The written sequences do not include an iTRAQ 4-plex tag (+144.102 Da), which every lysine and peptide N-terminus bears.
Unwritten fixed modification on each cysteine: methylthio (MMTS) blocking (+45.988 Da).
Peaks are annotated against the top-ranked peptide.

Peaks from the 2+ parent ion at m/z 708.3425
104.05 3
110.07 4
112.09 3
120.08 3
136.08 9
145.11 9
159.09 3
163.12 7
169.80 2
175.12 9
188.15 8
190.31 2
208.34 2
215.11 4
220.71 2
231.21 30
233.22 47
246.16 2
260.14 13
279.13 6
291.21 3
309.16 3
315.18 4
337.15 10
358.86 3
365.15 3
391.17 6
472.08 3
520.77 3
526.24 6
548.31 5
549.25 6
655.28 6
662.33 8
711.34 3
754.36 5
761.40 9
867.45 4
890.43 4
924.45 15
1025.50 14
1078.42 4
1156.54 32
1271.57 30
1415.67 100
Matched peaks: y1 +R = 175.12, y4 +MYG = 526.24, y5 +E = 655.28, y6 +V = 754.36, y7 +L = 867.45, y8 +G = 924.45, y9 +T = 1025.50, y10 +M = 1156.54, b1 +N(deam) = 260.14, b2 +M = 391.17, b4 +TG = 549.25, b5 +L = 662.33, b6 +V = 761.40, b7 +E = 890.43, y2-NH3 = 215.11, precursor = 1415.67, immonium M = 104.05, immonium R-NH3 = 112.09, immonium Y = 136.08, tag ion = 145.11
Top candidate: N(deam)MTGLVEMYGR
Assignment confidence: confident
Modified residues: deamidation on N1; Share of listed intensity explained: 58%; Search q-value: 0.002; Neutral mass: 1414.670 Da; Stretches of unproven order: M8-G10

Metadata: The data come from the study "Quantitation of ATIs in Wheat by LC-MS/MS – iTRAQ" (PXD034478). Species listed for the study: Triticum aestivum and Triticum turgidum subsp. durum. The sample: material: wholemeal flour (grain); extract: total extractable protein (50% 1-propanol, Tris-HCl, DTT), tryptic peptides; itraq mix: control cultivar (114, 116) and ATI-silenced line (115, 117). Enzymatic digestion was performed using trypsin. Acquisition was done on Q Exactive HF.